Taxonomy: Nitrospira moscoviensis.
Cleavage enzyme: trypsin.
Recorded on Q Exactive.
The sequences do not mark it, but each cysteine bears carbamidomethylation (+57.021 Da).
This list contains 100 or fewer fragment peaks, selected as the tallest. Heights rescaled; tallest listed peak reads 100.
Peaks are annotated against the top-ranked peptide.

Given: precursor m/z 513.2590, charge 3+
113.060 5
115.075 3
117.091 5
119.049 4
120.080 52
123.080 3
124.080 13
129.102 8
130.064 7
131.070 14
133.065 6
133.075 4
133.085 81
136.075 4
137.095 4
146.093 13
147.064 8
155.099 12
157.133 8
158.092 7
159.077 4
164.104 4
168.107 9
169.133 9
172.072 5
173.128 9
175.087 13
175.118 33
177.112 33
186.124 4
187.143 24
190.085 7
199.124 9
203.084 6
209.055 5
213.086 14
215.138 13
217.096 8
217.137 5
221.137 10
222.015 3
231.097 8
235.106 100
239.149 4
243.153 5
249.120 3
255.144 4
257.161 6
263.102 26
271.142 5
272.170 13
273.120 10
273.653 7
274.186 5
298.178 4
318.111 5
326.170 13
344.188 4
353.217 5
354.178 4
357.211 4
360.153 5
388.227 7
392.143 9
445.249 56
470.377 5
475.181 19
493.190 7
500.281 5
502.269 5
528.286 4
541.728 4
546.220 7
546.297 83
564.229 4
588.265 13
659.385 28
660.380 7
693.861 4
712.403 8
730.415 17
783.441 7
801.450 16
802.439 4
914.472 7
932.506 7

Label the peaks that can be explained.
175.12 [y1], 274.19 [y2], 388.23 [y3], 445.25 [y4], 546.30 [y5], 273.65 [y5(2+)], 659.39 [y6], 730.42 [y7], 801.45 [y8], 263.10 [b2], 392.14 [b3], 493.19 [b4], 158.09 [y1-17], 257.16 [y2-17], 528.29 [y5-18], 712.40 [y7-18], 783.44 [y8-18], 475.18 [b4-18], 588.27 [b5-18], 235.11 [a2], 159.08 [TG internal], 172.07 [GN internal], 187.14 [TI-28 internal], 203.08 [MA internal], 213.09 [ET-18 internal], 215.14 [TI internal], 231.10 [ET internal], 273.12 [TGN internal], 357.21 [AALT internal], 120.08 [immonium F]

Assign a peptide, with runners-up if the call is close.
1. DFETIMAALTGNVR	confident

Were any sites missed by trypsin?
Zero.

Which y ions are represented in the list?
y1, y2, y3, y4, y5, y6, y7 and y8.